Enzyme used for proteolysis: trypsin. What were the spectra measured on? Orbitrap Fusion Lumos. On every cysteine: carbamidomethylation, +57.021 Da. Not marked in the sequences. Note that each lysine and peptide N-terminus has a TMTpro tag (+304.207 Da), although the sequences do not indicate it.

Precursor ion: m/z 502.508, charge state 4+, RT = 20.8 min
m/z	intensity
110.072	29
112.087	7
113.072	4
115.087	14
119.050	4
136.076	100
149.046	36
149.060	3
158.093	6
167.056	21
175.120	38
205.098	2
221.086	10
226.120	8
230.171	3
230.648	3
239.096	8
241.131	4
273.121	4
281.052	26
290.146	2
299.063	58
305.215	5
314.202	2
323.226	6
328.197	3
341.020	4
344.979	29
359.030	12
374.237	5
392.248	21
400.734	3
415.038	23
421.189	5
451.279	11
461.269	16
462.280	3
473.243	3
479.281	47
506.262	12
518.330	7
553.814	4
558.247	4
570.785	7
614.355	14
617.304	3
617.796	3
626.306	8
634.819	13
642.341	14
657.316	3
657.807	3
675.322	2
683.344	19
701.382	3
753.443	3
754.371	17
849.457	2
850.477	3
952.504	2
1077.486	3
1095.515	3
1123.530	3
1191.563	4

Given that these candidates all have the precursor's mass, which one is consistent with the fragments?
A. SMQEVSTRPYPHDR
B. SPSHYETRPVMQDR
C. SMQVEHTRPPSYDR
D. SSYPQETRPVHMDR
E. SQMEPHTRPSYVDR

SSYPQETRPVHMDR (D).

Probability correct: 0.99
Peaks accounted for:
110.072,imm. H
112.087,imm. R-NH3
136.076,imm. Y
158.093,y1-NH3
175.120,y1
226.120,int(PQ)
273.121,y2-NH3
290.146,y2
305.215,whole tag
392.248,b1
421.189,y3
451.279,a2
461.269,b2-H2O
479.281,b2
506.262,y8 2+
558.247,y4
570.785,y9 2+
614.355,a3
626.306,y10-NH3 2+
634.819,y10 2+
642.341,b3
657.316,y5
683.344,y11 2+
754.371,y6
1123.530,y9-NH3